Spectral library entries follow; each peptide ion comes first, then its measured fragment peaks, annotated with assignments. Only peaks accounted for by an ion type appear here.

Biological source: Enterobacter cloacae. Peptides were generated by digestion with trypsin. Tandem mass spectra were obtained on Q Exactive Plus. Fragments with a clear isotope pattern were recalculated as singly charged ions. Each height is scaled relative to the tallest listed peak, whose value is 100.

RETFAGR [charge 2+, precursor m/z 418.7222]
[
1. 74.061/1 Imm-T
2. 112.088/3 Imm-R-NH3
3. 157.109/1 y1-H2O
4. 158.093/4 y1-NH3
5. 175.119/12 y1
6. 215.115/2 y2-NH3
7. 286.152/1 b2
8. 534.268/2 b4
9. 551.295/3 y5
10. 605.305/2 b5
11. 634.334/1 a6
12. 662.327/4 b6
13. 680.338/4 y6
14. 836.439/100 precursor
]
ID confidence: secure, 99%

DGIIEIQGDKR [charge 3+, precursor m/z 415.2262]
[
1. 86.097/100 Imm-L/I
2. 88.040/5 a1
3. 101.072/3 Imm-Q
4. 102.056/3 Imm-E
5. 145.061/4 a2
6. 173.056/4 b2
7. 175.119/9 y1
8. 215.139/18 IE-CO internal
9. 242.150/3 IQ internal
10. 243.134/21 IE internal
11. 258.146/4 a3
12. 286.140/4 b3
13. 293.159/3 y5-H2O²⁺
14. 303.215/29 y2
15. 356.221/3 IIE internal
16. 475.264/15 y4
17. 586.295/11 y5-NH3
18. 603.321/27 y5
19. 716.408/41 y6
20. 827.438/17 y7-H2O
21. 845.450/26 y7
22. 958.534/25 y8
]
ID confidence: secure, 99%

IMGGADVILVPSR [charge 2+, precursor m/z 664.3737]
[
1. 104.053/7 Imm-M
2. 175.119/19 y1
3. 186.088/9 GGA internal
4. 217.137/48 a2
5. 245.132/12 b2
6. 301.116/6 GGAD internal
7. 317.130/5 MGGA internal
8. 359.205/42 y3
9. 458.274/17 y4
10. 571.358/26 y5
11. 644.306/7 b7
12. 684.441/35 y6
13. 783.510/22 y7
14. 898.539/22 y8
15. 969.576/6 y9
16. 1026.599/11 y10
17. 1083.618/100 y11
18. 1214.658/15 y12
]
ID confidence: secure, 99%

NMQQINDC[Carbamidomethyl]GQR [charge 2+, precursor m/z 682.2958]
[
1. 101.072/30 Imm-Q
2. 104.053/9 Imm-M
3. 158.093/5 y1-NH3
4. 175.119/39 y1
5. 218.097/29 a2
6. 229.065/9 b2-NH3
7. 246.093/16 b2
8. 257.126/10 QQ internal
9. 374.150/21 b3
10. 502.209/10 b4
11. 520.233/30 y4
12. 635.264/10 y5
13. 732.278/6 y6-NH3
14. 749.298/100 y6
15. 862.382/70 y7
16. 973.418/9 y8-NH3
17. 990.441/51 y8
18. 1100.497/30 y9-H2O
19. 1101.462/18 y9-NH3
20. 1118.501/26 y9
]
ID confidence: secure, 99%